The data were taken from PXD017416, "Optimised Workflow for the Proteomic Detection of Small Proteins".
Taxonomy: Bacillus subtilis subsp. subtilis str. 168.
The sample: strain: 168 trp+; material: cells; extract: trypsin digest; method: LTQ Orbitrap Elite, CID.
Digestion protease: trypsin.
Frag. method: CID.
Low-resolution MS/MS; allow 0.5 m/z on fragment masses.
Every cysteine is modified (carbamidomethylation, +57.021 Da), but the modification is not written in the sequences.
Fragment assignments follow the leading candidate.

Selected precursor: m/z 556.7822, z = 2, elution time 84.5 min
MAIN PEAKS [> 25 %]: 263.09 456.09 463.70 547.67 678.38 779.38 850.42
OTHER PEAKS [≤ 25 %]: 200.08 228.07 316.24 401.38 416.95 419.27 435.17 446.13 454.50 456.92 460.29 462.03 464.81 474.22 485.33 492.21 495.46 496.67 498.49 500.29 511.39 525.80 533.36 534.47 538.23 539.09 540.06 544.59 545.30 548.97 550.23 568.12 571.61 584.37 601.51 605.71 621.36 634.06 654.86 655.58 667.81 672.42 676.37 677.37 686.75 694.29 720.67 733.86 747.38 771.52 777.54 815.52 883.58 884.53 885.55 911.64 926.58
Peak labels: 263.09 (y2 +PF) | 419.27 (y3 +R) | 550.23 (y4 +M) | 621.36 (y5 +A) | 678.38 (y6 +G) | 779.38 (y7 +T) | 926.58 (y8 +F) | 463.70 (y8++) | 435.17 (b4) | 492.21 (b5 +G) | 694.29 (b7 +AM) | 850.42 (b8 +R) | 316.24 (b3-H2O) | 474.22 (b5-H2O) | 545.30 (b6-H2O) | 676.37 (b7-H2O) | 547.67 (prec-H2O++)
Hits:
1) VSFTGAMRPF | 0.99
Mass error: +1.3 ppm; Bonds covered: 7 of 9; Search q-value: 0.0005; Protein: Beta sliding clamp (dnaN, P05649); Organism: Bacillus subtilis; Measured neutral mass: 1111.550 Da; Residues whose order the peaks leave open: V1-S2, P9-F10